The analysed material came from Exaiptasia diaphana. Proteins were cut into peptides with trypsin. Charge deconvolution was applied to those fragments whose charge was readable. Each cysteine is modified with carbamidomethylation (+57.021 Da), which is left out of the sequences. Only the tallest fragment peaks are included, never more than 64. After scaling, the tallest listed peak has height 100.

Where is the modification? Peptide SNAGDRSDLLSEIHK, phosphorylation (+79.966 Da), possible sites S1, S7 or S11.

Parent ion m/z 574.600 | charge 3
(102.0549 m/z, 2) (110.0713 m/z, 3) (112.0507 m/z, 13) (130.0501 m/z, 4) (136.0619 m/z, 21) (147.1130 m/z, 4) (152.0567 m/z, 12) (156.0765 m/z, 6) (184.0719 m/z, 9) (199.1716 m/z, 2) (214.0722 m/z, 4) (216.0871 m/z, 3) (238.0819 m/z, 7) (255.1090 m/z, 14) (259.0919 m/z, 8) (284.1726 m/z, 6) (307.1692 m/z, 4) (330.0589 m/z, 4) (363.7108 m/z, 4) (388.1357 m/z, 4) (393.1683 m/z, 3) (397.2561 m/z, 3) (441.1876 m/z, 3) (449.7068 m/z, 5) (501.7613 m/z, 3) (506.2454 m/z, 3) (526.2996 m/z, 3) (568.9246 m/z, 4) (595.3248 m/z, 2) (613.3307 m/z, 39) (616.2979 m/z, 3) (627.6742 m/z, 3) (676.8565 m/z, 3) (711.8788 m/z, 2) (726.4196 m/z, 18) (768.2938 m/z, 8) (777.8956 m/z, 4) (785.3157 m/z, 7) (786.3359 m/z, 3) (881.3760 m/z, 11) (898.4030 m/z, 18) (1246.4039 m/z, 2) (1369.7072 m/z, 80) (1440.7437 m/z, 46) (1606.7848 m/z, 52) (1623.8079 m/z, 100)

Result: site S1, S[Phospho]NAGDRSDLLSEIHK. Supporting ion data: y14++ at 777.8956, y12 at 1369.7072 and y13 at 1440.7437. Fit: S1, not S7. With the modification on S1 there is a fit to y5 at 613.3307, y12 at 1369.7072 and y13 at 1440.7437; with it on S11 there is not.

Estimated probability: 0.99
Fragment matches: E immonium (102.0549) | H immonium (110.0713) | y1 (147.1130) | b2-H3PO4 (184.0719) | b3-H3PO4 (255.1090) | y2 (284.1726) | y5++ (307.1692) | y6++ (363.7108) | y3 (397.2561) | b9-H3PO4++ (449.7068) | b10-H3PO4++ (506.2454) | y4 (526.2996) | p-NH3+++ (568.9246) | y5-H2O (595.3248) | y5 (613.3307) | y6 (726.4196) | y14++ (777.8956) | b8-H3PO4 (785.3157) | b9-H3PO4 (898.4030) | y12 (1369.7072) | y13 (1440.7437)